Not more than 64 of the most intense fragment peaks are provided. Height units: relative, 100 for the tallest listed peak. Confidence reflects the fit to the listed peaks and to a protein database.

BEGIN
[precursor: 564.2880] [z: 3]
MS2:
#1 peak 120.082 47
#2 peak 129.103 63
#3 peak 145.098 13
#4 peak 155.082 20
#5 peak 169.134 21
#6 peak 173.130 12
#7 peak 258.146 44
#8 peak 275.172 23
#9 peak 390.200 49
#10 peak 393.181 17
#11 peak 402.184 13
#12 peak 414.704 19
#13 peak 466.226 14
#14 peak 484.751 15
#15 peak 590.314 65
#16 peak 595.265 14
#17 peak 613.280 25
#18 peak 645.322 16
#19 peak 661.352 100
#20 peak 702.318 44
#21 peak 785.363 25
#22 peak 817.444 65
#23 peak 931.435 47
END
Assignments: y2 at 275.172, y3 at 390.200, y5 at 590.314, y6 at 661.352, y8 at 817.444, b7 at 702.318, b8^2 at 402.184, b10 at 931.435, b10^2 at 466.226, y1-H2O at 129.103, y2-NH3 at 258.146, b6-H2O at 613.280, b8-H2O at 785.363, b8-H2O^2 at 393.181, Imm-F at 120.082
Top hit: HGFTSTATAGVASLDQK - 0.99
Calculated mass: 1689.8322 Da
Error: +5.9 ppm
Explained intensity: 83%
Backbone bonds with an ion: 8 of 16
Residues whose order the peaks leave open: H1-A7, S13-L14, Q16-K17

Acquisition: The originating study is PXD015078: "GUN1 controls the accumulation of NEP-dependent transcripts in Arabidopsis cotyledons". The sample was obtained from Arabidopsis thaliana. Conditions of this sample: strain: Col-0; genotype: wild type; material: seedlings (cotyledons); treatment: lincomycin; time: 6 days after sowing; extract: soluble protein fraction. The proteins underwent trypsin digestion. Spectra from Q Exactive.